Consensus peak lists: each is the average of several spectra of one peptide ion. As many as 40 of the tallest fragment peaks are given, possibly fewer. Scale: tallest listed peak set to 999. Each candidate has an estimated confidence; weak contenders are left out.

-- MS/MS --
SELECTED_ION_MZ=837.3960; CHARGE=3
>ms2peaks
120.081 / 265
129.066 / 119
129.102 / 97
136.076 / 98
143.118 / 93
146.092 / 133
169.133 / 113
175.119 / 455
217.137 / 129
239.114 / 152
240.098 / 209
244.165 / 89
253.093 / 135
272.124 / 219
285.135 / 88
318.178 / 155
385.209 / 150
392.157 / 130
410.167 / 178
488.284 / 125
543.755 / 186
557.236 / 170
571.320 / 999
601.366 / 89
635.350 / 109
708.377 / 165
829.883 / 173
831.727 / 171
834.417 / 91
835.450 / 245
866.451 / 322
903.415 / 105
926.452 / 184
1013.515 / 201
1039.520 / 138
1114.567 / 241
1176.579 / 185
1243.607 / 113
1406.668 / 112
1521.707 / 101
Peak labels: 571.320 (y5), 175.119 (y1), 866.451 (y8), 120.081 (imm. F), 1114.567 (y10), 240.098 (b2-NH3), 1013.515 (y9), 543.755 (b9-H2O²⁺), 829.883 (y14²⁺), 831.727 (prec-NH3³⁺), 708.377 (y6), 239.114 (b2-H2O), 253.093 (int. HD), 1243.607 (y11), 1406.668 (y12), 903.415 (y15²⁺), 1521.707 (y13), 136.076 (imm. Y), 834.417 (b7-H2O), 285.135 (int. FH)
Proposed sequence: QQSTFLFHDYETFGTHPALDR [0.99]
Backbone bonds with an ion: 11 of 20
Source protein: Exodeoxyribonuclease I (sbcB, P04995)
Organism: Escherichia coli

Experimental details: Species: Escherichia coli. Ions fragmented via HCD.